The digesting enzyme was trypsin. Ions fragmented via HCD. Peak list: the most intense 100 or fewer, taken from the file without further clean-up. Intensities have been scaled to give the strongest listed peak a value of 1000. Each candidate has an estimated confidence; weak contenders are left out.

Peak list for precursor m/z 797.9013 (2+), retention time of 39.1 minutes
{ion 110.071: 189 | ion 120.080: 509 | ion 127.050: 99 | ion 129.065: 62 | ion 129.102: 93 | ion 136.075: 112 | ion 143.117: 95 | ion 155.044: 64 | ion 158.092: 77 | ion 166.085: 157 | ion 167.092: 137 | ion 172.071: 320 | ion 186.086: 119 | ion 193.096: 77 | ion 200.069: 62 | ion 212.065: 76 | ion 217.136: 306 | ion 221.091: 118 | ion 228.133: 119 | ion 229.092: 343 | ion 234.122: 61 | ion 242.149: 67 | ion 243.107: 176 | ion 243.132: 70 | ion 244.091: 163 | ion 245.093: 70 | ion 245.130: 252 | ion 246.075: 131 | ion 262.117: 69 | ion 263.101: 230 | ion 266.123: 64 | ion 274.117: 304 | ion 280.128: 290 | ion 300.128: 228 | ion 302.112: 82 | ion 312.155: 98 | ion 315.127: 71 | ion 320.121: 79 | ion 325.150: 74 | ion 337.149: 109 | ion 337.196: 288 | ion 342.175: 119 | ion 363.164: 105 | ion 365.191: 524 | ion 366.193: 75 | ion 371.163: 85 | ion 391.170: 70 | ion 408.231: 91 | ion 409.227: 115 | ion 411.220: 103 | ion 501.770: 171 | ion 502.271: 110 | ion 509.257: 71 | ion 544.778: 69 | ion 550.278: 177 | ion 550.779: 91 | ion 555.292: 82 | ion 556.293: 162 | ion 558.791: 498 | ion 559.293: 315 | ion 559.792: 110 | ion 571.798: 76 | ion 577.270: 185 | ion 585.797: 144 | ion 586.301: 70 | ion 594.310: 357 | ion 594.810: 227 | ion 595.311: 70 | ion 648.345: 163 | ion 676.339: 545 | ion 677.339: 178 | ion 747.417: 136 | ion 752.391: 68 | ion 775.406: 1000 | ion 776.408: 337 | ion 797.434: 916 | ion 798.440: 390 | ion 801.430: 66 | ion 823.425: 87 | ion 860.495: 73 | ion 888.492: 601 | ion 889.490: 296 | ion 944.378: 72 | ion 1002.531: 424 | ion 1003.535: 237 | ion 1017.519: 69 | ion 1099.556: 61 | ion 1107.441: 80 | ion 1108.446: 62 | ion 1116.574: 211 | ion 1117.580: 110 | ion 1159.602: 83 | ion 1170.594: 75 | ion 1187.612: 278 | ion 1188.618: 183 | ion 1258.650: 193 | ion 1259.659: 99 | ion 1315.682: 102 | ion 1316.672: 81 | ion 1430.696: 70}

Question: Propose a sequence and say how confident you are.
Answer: VAGHPDVVINNAAGNF, 99%

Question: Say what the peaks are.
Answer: 110.071 (immonium H), 120.080 (immonium F), 129.065 (int. AG), 143.117 (a2), 158.092 (int. NA-28), 166.085 (y1), 172.071 (int. GN), 186.086 (int. NA), 228.133 (b3), 229.092 (int. NN), 243.107 (int. AGN), 262.117 (y2-18), 263.101 (y2-17), 266.123 (int. AGH), 280.128 (y2), 300.128 (int. NNA), 312.155 (int. PDV), 320.121 (y3-17), 337.149 (y3), 337.196 (a4), 342.175 (int. INN), 365.191 (b4), 366.193 (b4 13C), 371.163 (int. NNAA), 411.220 (int. PDVV), 501.770 (b10^2+), 502.271 (b10^2+ 13C), 550.278 (b11-17^2+), 550.779 (b11-17^2+ 13C), 558.791 (b11^2+), 559.293 (b11^2+ 13C), 559.792 (b11^2+ 13C2), 577.270 (b6), 585.797 (b12-17^2+), 586.301 (b12-17^2+ 13C), 594.310 (b12^2+), 594.810 (b12^2+ 13C), 595.311 (b12^2+ 13C2), 648.345 (a7), 676.339 (b7), 677.339 (b7 13C), 775.406 (b8), 776.408 (b8 13C), 860.495 (a9), 888.492 (b9), 889.490 (b9 13C), 1002.531 (b10), 1003.535 (b10 13C), 1099.556 (b11-17), 1116.574 (b11), 1117.580 (b11 13C), 1170.594 (b12-17), 1187.612 (b12), 1188.618 (b12 13C), 1258.650 (b13), 1259.659 (b13 13C)

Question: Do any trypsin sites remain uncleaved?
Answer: None were missed.

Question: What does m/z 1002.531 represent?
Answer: The ion at m/z 1002.531 is b10, corresponding to the first 10 residues (VAGHPDVVIN), charge 1+.